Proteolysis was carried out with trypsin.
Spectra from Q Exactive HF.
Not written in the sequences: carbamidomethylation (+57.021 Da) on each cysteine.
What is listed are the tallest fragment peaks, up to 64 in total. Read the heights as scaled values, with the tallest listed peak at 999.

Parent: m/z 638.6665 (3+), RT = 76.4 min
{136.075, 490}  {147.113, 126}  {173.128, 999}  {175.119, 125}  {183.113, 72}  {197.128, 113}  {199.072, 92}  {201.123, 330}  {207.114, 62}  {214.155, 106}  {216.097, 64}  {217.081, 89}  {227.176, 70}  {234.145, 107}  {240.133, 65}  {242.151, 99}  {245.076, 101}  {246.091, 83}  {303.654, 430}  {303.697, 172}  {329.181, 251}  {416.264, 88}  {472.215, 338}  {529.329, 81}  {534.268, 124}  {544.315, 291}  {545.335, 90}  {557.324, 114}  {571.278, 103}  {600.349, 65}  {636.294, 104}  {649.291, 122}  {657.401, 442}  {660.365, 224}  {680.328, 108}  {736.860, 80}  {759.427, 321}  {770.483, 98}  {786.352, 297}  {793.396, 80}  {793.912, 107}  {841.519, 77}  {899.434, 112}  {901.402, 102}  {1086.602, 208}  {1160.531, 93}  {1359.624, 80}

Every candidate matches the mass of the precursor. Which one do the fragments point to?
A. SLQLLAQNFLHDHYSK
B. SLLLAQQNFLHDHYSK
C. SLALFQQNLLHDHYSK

The answer is A, SLQLLAQNFLHDHYSK.

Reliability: very high, 99%
Peaks accounted for:
| m/z | ion |
|---|---|
| 136.08 | Y immonium |
| 147.11 | y1 |
| 173.13 | a2 |
| 183.11 | b2-H2O |
| 201.12 | b2 |
| 214.16 | int(LQ-CO) |
| 227.18 | int(LL) |
| 234.15 | y2 |
| 242.15 | int(LQ) |
| 329.18 | b3 |
| 534.27 | y4 |
| 636.29 | y10-NH3++ |
| 649.29 | y5 |
| 680.33 | y11++ |
| 736.86 | y12++ |
| 786.35 | y6 |
| 793.40 | y13++ |
| 899.43 | y7 |
| 1160.53 | y9 |
| 1359.62 | y11 |